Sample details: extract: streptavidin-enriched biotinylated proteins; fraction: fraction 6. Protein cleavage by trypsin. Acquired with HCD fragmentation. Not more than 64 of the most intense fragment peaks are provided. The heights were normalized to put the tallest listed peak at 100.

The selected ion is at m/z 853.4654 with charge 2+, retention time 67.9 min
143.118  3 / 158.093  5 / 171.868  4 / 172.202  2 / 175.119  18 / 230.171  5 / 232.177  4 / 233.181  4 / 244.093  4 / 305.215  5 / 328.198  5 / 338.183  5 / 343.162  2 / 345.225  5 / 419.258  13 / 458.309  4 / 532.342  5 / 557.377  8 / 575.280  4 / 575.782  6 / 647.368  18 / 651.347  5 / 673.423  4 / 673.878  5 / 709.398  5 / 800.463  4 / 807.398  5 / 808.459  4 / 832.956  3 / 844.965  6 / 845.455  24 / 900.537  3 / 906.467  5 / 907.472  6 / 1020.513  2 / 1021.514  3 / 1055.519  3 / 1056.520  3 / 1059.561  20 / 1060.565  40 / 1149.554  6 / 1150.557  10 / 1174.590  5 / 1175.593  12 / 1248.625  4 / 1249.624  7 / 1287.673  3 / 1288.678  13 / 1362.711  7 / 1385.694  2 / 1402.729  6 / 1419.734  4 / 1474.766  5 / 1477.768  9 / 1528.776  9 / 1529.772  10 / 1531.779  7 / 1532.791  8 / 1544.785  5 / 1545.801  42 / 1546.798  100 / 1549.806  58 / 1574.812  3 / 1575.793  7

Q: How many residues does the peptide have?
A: It has 12 residues.

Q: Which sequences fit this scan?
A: [TMTpro]-NLDC[Carbamidomethyl]VNEVIGIR
P(correct): 99%

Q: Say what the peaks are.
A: 158.093 -> y1-NH3, 175.119 -> y1, 305.215 -> cleaved tag, 328.198 -> y3-NH3, 343.162 -> internal-VNE, 345.225 -> y3, 419.258 -> b1, 458.309 -> y4, 532.342 -> b2, 557.377 -> y5, 647.368 -> b3, 800.463 -> y7, 807.398 -> b4, 906.467 -> b5, 907.472 -> b5 M+1, 1020.513 -> b6, 1059.561 -> y9, 1149.554 -> b7, 1174.590 -> y10, 1248.625 -> b8, 1287.673 -> y11

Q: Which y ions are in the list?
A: y1, y3, y4, y5, y7, y9, y10 and y11.

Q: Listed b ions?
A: b1, b2, b3, b4, b5, b6, b7 and b8.

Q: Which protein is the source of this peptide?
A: Serine/threonine-protein phosphatase 2A 65 kDa regulatory subunit A alpha isoform (Ppp2r1a, Q76MZ3), residues 387 to 398 (not unique: other genes encoding it, 1).